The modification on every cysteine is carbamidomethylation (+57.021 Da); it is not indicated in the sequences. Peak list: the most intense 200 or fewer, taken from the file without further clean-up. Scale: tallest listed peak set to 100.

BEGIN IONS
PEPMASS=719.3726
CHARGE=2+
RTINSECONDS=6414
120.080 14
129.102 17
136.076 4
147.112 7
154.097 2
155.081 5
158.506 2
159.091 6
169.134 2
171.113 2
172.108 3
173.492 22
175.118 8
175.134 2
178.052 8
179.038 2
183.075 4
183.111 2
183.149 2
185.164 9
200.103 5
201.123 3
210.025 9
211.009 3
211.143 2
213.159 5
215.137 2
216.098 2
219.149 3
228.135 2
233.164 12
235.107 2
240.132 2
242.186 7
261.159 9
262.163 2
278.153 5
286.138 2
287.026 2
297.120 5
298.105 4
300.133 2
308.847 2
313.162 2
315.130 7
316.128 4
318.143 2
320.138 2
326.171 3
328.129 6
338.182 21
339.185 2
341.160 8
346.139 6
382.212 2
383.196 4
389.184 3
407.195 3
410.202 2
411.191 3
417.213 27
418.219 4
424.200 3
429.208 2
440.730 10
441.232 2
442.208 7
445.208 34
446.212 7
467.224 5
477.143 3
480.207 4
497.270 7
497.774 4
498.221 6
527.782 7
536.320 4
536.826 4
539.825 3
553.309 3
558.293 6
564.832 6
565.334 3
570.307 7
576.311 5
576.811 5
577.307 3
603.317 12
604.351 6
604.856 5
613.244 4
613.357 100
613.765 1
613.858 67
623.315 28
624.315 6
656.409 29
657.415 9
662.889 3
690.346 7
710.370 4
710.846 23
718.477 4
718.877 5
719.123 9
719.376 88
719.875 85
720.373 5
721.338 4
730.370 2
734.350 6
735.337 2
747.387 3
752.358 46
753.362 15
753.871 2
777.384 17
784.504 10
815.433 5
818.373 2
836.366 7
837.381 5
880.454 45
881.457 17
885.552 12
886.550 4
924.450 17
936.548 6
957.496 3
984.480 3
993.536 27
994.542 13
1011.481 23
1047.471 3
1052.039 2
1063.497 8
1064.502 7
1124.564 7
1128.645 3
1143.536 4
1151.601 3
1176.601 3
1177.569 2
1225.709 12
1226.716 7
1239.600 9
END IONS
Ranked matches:
1. [-17.0265]-QSFVLKEGVEYR, 0.99
Mods: cyclisation to pyroglutamate on the N-terminus | Calculated mass: 1436.7300 Da | Cleavages seen: 8 of 11 | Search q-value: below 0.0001 | From protein: Rho GDP-dissociation inhibitor 1 (Arhgdia, Q99PT1) | Residues: 100-111 | Residues the ladder does not order: Q1-F3, G8-V9
Labelled peaks: F immonium (120.080), Y immonium (136.076), y1 (175.118), internal-EGV (286.138), a3 (318.143), b3-H2O (328.129), y2 (338.182), y2+i (339.185), b3 (346.139), a4 (417.213), a4+i (418.219), y7²⁺ (440.730), y7²⁺+i (441.232), b4 (445.208), b4+i (446.212), y3 (467.224), y8²⁺ (497.270), y8²⁺+i (497.774), b5 (558.293), y5 (623.315), y5+i (624.315), precursor-H2O²⁺ (710.370), precursor²⁺ (719.376), precursor²⁺+i (719.875), precursor²⁺+2i (720.373), y6-H2O (734.350), y6-NH3 (735.337), y6 (752.358), y6+i (753.362), b7 (815.433), y7 (880.454), y7+i (881.457), y8 (993.536), y8+i (994.542)
Another precursor seems to contribute: QADLSFSSPVEMK/2 at m/z 719.85, with y1 (147.112), b2 (200.103), y2 (278.153), b3 (315.130), y3 (407.195), y5 (603.317), y6 (690.346), y7 (777.384), y8 (924.450), y9 (1011.481), y10 (1124.564), y11 (1239.600)

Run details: The analysed material came from Mus musculus. The protease here was trypsin. Fragmentation: HCD; instrument: Orbitrap Fusion Lumos.